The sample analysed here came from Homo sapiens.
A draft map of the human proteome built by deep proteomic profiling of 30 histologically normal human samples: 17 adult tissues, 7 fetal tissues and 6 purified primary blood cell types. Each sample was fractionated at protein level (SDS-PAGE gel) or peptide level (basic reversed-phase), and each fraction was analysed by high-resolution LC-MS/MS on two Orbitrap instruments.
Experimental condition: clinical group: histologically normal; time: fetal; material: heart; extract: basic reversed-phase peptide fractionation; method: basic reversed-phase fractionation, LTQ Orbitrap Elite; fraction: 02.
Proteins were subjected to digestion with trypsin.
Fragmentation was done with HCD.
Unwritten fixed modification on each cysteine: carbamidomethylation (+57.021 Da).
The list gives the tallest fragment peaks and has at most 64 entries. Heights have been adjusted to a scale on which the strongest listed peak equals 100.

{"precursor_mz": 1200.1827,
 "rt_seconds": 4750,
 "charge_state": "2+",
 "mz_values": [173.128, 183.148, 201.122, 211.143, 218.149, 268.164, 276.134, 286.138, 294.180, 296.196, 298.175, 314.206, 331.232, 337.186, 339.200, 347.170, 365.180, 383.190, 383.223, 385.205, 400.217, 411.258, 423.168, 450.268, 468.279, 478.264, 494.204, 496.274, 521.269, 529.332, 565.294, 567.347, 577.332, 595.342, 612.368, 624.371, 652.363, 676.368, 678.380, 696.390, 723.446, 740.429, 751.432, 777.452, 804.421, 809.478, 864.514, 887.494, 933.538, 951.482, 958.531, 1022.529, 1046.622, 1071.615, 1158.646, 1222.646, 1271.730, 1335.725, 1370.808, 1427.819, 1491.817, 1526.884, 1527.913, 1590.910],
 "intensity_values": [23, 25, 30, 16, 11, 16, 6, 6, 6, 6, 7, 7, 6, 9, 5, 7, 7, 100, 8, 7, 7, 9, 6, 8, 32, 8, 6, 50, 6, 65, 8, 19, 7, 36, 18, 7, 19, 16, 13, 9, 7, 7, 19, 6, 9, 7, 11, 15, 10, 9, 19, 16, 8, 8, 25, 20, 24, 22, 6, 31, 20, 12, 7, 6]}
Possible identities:
* SLIPLGDLVGVISIAFQM[Oxidation]PTIAK (98%)
Mods: oxidation on M18
Explained intensity: 71%
Neutral mass: 2398.351 Da
Order not shown by the fragments: S1-L2, L5-D7, G10-V11, S13-I14, A15-F16, P19-T20, A22-K23
Interpreted peaks:
  218.15 y2
  331.23 y3
  529.33 y5
  676.37 y6
  804.42 y7
  1022.53 y9
  1222.65 y11
  1335.73 y12
  1491.82 y14
  201.12 b2
  314.21 b3
  411.26 b4
  696.39 b7
  809.48 b8
  612.37 y6-CH4SO
  740.43 y7-CH4SO
  887.49 y8-CH4SO
  958.53 y9-CH4SO
  1071.62 y10-CH4SO
  1158.65 y11-CH4SO
  1271.73 y12-CH4SO
  1427.82 y14-CH4SO
  1526.88 y15-CH4SO
  296.20 b3-H2O
  678.38 b7-H2O
  1046.62 b11-H2O
  173.13 a2
  268.16 internal PLG
  286.14 internal LGD
  347.17 internal AFQ
  383.19 internal PLGD
  385.21 internal GDLV
  423.17 internal FQM[Oxidation]
  494.20 internal AFQM[Oxidation]
  496.27 internal PLGDL
  595.34 internal PLGDLV